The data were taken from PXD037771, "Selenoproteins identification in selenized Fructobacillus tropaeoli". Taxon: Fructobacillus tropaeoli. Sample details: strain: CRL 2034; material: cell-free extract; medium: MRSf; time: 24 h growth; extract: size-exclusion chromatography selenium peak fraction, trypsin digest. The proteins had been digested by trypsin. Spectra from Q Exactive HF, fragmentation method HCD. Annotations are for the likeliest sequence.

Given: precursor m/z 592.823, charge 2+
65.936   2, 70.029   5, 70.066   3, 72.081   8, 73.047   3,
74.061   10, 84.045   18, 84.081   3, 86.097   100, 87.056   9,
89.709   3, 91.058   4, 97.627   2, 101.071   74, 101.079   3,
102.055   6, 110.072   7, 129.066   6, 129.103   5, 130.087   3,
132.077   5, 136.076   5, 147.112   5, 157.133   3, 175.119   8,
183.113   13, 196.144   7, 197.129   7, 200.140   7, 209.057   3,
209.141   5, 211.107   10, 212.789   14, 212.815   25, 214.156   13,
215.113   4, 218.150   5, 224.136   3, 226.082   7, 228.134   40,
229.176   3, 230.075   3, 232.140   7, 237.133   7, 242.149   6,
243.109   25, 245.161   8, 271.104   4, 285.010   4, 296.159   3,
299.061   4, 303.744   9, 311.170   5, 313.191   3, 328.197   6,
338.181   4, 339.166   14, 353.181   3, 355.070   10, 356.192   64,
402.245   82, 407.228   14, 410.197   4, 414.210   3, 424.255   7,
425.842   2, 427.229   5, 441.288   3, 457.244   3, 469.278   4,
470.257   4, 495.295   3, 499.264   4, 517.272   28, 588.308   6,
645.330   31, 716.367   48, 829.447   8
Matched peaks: y1 +R (175.119), y2 +G (232.140), y4 +GI (402.245), y5 +N(deam) (517.272), y6 +A (588.308), y7 +G (645.330), y8 +A (716.367), y9 +I (829.447), b2 +LN (228.134), b3 +Q (356.192), b4 +I (469.278), y2-NH3 (215.113), b2-NH3 (211.107), b3-H2O (338.181), b3-NH3 (339.166), a2 (200.140), a3 (328.197), int AG (129.066), int QI-CO (214.156), int QI (242.149), int NQ (243.109), int NQIA (427.229), imm(Q-NH3) (84.045), imm(L/I) (86.097), imm(N) (87.056), imm(Q) (101.071)
Candidates:
  LNQIAGAN(deam)GIGR - very strong, 99%
PTMs: deamidation on N8; Molecular formula: C49H85N17O17; Theoretical neutral mass: 1183.6309 Da; Intensity explained: 69%; Backbone bonds with an ion: 9 of 11; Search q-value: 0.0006; Protein match: Argininosuccinate synthase (argG, A0A3F3H339); Location: 243-254; Organism: Fructobacillus tropaeoli; Observed mass: 1183.631 Da